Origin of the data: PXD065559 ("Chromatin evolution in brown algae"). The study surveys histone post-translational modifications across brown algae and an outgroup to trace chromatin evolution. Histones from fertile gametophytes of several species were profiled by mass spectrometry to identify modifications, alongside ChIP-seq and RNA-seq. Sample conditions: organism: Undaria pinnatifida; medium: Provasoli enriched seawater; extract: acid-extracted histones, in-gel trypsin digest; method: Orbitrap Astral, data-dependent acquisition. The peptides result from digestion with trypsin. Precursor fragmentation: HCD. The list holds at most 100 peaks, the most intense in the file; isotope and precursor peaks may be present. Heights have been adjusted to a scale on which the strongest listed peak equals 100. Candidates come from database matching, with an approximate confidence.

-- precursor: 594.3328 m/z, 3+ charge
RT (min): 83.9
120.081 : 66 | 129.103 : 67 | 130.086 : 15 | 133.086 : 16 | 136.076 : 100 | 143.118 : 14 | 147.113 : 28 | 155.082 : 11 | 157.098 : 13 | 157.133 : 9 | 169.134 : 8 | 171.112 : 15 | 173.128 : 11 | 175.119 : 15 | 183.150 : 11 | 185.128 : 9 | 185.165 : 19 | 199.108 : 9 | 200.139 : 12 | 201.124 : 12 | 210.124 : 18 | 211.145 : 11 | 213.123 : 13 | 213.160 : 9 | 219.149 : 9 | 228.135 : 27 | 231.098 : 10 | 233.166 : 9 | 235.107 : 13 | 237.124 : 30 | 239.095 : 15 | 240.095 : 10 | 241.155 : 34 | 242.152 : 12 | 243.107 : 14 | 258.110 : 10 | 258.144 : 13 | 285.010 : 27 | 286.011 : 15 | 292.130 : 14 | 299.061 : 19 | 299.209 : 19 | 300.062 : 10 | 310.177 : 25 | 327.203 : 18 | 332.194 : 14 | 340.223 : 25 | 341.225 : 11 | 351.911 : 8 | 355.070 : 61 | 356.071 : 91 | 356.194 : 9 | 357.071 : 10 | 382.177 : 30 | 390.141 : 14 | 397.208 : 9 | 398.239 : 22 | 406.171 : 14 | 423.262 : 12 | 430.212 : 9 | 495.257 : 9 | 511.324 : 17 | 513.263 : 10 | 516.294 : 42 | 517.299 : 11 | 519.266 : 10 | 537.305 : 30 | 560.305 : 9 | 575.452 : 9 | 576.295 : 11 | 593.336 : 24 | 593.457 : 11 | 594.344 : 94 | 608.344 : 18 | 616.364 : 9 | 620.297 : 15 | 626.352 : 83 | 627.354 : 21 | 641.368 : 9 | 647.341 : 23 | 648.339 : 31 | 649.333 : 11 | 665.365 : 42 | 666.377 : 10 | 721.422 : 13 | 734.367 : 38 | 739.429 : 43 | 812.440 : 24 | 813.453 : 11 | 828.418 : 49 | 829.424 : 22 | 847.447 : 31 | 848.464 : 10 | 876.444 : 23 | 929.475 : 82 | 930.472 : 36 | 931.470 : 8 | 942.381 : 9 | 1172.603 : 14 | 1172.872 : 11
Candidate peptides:
1. (fo)-KAVALDLLTYQNLYK | good
Modified residues: formylation on the N-terminus; Calculated monoisotopic mass: 1779.9771 Da; Explained intensity: 42%; Backbone bonds with an ion: 13 of 14; Protein match: ATP synthase CF0 subunit B (atpG, A0A6B7ILF6); Order not fixed by the main ion series: T9-Y10
Labelled peaks: {"147.113": "y1", "310.177": "y2", "423.262": "y3", "537.305": "y4", "665.365": "y5", "929.475": "y7", "157.098": "b1", "228.135": "b2", "327.203": "b3", "398.239": "b4", "511.324": "b5", "626.352": "b6", "739.429": "b7", "130.086": "y1-17", "648.339": "y5-17", "210.124": "b2-18", "608.344": "b6-18", "721.422": "b7-18", "129.103": "a1", "200.139": "a2", "299.209": "a3", "143.118": "int AV-28", "157.133": "int AL-28", "171.112": "int AV", "185.128": "int AL", "242.152": "int AVA", "243.107": "int QN", "292.130": "int YQ", "356.194": "int QNL", "406.171": "int YQN", "136.076": "Y immonium", "627.354": "b6 iso1", "930.472": "y7 iso1", "931.470": "y7 iso2"}